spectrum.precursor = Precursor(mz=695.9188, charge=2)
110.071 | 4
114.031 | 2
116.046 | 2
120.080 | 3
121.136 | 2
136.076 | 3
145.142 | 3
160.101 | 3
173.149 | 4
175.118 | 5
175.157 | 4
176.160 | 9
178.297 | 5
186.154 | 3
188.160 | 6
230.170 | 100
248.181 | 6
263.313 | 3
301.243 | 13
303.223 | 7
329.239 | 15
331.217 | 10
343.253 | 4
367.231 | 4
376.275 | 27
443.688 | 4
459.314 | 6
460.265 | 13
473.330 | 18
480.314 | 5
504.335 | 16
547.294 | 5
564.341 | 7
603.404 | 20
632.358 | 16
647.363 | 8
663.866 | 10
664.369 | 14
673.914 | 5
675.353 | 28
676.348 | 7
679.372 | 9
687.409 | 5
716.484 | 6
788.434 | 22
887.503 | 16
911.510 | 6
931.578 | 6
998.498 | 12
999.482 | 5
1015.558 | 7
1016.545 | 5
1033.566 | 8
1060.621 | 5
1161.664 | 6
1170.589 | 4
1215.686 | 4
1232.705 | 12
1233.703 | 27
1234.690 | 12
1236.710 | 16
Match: [+229.1629]-TESQIVQK[+229.1629] (0.99)
Modifications: a TMT 6/10/11-plex tag on the N-terminus and a TMT 6/10/11-plex tag on K8
Chemical formula: C55[13C]8H109N13[15N]2O19
Theoretical neutral mass: 1389.8233 Da
Precursor error: -0.2 ppm
Intensity explained: 47%
Bonds covered: 7 of 7
From protein: Apoptotic chromatin condensation inducer in the nucleus (Acin1, Q9JIX8)
Species: Mus musculus
Order not shown by the fragments: none
Fragment annotation:
intact tag 230.17
b4 675.35
y1 376.28
b5 788.43
y3 603.40
b6 887.50
y2 504.34
b2 460.27
b1 331.22
a1 303.22
b7 1015.56
y6 931.58
y4 716.48
b3 547.29
prec-NH3^2 687.41
y7 1060.62

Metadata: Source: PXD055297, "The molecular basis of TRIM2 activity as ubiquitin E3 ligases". The study's record names Homo sapiens and Mus musculus. Experimental condition: method: TMT isobaric labelling, high pH reversed-phase fractionation, nanoLC-MS/MS DDA; fraction: fraction 10. The digesting enzyme was trypsin. Fragmentation method: HCD.